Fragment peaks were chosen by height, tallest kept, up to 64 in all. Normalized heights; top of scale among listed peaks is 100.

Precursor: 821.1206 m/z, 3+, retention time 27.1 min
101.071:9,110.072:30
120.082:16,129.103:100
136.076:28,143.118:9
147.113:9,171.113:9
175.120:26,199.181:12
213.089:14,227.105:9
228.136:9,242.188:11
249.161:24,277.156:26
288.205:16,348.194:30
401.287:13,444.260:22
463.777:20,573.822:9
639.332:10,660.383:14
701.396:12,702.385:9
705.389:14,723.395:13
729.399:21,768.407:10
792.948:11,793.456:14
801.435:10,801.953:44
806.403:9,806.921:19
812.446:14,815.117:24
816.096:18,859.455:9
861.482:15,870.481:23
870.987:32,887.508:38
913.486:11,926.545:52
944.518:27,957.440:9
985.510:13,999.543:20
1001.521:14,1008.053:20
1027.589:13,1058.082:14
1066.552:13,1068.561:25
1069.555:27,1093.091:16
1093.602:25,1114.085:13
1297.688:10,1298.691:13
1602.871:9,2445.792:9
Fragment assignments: 101.07 = Imm-Q; 110.07 = Imm-H; 120.08 = Imm-F; 136.08 = Imm-Y; 143.12 = int AV-CO; 171.11 = int AV; 175.12 = y1; 227.11 = int PE; 228.14 = int VQ; 249.16 = a2; 277.16 = b2; 288.21 = y2; 348.19 = b3; 401.29 = y3; 463.78 = y8^2; 573.82 = y10-H2O^2; 701.40 = y6; 705.39 = y18^3; 768.41 = b13^2; 792.95 = y14-H2O^2; 793.46 = y14-H2O^2 isotope; 801.95 = y14^2; 815.12 = precursor-H2O^3; 859.46 = b7; 861.48 = y15-H2O^2; 870.48 = y15^2; 870.99 = y15^2 isotope; 926.55 = y8; 999.54 = y17-NH3^2; 1008.05 = y17^2; 1027.59 = y9; 1093.09 = y19^2; 1093.60 = y19^2 isotope; 1297.69 = b11; 1298.69 = b11 isotope; 1602.87 = y14
Peptide: LYAVQFHPEVIHTPKGQDILR (high)
Chemical formula: C114H177N31O30
Backbone bonds with an ion: 12 of 20
Protein match: GMP synthase [glutamine-hydrolyzing] (guaA, A0A1M6IVY8)
Precursor neutral mass: 2460.340 Da

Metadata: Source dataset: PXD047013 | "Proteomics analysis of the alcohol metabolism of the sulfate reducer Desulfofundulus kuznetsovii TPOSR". The sample was obtained from Desulfofundulus sp. TPOSR. Conditions of this sample: strain: TPOSR (DSM 110707); genome: GCF_011393055.1; material: cells; treatment: lactate (20 mM) as electron donor; time: mid-exponential phase. The proteins were cleaved with trypsin. Fragmentation by HCD; spectra measured on Orbitrap Exploris 480.